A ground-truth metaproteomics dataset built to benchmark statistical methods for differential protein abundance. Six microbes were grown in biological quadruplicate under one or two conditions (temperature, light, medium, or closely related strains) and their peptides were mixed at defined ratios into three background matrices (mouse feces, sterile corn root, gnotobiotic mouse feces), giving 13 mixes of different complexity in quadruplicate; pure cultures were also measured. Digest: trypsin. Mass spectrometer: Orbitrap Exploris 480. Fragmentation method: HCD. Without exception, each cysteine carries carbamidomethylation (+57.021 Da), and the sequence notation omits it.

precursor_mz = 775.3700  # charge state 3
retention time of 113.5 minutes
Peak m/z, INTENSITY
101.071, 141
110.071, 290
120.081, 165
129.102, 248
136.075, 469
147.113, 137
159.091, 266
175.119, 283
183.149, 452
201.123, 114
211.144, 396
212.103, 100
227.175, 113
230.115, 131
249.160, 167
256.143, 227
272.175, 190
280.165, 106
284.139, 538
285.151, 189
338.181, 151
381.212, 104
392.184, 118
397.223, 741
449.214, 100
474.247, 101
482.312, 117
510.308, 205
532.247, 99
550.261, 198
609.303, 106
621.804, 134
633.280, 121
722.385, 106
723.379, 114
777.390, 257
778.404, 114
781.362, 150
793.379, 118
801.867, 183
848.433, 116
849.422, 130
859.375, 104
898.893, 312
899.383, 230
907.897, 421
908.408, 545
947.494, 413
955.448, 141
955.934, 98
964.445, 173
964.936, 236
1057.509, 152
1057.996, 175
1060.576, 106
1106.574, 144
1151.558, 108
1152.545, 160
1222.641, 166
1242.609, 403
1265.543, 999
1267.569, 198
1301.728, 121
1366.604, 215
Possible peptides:
1) LPWLPDVHTPEEEEQYWR - confident, 99%
Modified residues: none
Elemental formula: C108H150N26O32
Backbone bonds with an ion: 9 of 17
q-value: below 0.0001
Residues whose order the peaks leave open: L1-P2, V7-H8, P10-E13, E14-W17
Peaks accounted for:
y_1 175.12
y_5 781.36
y_9 1265.54
y_9²⁺ 633.28
y_10 1366.60
y_12²⁺ 801.87
y_13²⁺ 859.38
y_14²⁺ 907.90
y_15²⁺ 964.45
b_2 211.14
b_3 397.22
b_4 510.31
b_6 722.39
y_14-H2O²⁺ 898.89
y_14-NH3²⁺ 899.38
y_15-H2O²⁺ 955.45
y_15-NH3²⁺ 955.93
a_2 183.15
a_4 482.31
internal PW-CO 256.14
internal PW 284.14
internal VHT 338.18
internal PDVH 449.21
internal PDVHT 550.26
internal PWLPD 609.30
immonium Q 101.07
immonium H 110.07
immonium Y 136.08
immonium W 159.09